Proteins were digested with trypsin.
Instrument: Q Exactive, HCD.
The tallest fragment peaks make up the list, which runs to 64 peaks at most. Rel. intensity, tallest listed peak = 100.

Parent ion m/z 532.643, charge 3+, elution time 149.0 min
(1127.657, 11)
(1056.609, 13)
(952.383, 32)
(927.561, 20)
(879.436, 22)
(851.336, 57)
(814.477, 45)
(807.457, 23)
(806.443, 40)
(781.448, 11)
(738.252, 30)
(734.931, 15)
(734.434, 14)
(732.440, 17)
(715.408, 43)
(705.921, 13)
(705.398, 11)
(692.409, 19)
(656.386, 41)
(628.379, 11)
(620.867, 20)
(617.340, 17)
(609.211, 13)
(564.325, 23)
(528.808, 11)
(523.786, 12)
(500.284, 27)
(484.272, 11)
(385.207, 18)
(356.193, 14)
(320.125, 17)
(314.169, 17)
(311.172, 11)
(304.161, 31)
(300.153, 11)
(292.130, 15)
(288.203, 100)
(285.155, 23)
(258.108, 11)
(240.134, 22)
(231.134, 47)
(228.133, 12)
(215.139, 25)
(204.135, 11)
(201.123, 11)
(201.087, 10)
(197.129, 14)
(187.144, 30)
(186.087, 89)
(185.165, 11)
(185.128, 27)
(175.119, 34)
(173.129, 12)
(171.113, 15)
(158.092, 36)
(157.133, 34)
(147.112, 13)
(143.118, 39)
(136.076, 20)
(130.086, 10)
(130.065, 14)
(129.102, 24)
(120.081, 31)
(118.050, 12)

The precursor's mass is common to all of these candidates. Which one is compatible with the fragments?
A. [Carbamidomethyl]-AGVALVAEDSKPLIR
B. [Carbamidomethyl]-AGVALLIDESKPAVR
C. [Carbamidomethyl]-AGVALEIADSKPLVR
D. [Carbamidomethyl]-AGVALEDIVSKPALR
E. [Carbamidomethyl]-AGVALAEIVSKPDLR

E fits best. Count the b and y ions that match: 11 for A, 10 for B, 11 for C, 11 for D and 18 for E.

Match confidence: fairly high, 85%
Interpreted peaks:
m/z 175.119: y1
m/z 288.203: y2
m/z 500.284: y4
m/z 628.379: y5
m/z 715.408: y6
m/z 814.477: y7
m/z 927.561: y8
m/z 1056.609: y9
m/z 528.808: y9²⁺
m/z 1127.657: y10
m/z 564.325: y10²⁺
m/z 620.867: y11²⁺
m/z 656.386: y12²⁺
m/z 705.921: y13²⁺
m/z 734.434: y14²⁺
m/z 186.087: b2
m/z 285.155: b3
m/z 356.193: b4
m/z 158.092: a2
m/z 228.133: GVA internal
m/z 314.169: LAE internal
m/z 385.207: ALAE internal
m/z 734.931: y14²⁺ iso1